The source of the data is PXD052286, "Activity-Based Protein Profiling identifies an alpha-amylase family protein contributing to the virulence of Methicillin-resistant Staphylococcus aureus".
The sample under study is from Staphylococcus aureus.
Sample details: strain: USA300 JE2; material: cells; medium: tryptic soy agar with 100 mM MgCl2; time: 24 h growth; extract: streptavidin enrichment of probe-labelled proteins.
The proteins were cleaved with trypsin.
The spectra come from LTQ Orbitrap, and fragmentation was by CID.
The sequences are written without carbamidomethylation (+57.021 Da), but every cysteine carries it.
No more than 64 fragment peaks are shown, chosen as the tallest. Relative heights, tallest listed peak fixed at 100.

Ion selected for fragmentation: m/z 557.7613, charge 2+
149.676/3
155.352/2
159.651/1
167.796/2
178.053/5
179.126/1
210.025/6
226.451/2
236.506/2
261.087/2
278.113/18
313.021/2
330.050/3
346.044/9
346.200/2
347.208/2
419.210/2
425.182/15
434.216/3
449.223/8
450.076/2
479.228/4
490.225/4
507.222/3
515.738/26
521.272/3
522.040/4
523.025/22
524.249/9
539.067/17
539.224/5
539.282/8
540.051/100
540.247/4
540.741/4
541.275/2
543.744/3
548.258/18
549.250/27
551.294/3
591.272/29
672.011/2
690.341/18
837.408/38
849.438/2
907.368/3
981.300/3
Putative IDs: {"YNFVTNNDK": "98%"}
PTMs: none
Formula: C49H71N13O17
Intensity explained: 36%
Residues whose order the peaks leave open: Y1-N2, N6-K9
Annotation: 490.225 is y4; 591.272 is y5; 690.341 is y6; 837.408 is y7; 419.210 is y7(2+); 278.113 is b2; 425.182 is b3; 524.249 is b4; 261.087 is b2-NH3; 507.222 is b4-NH3; 549.250 is p-NH3(2+)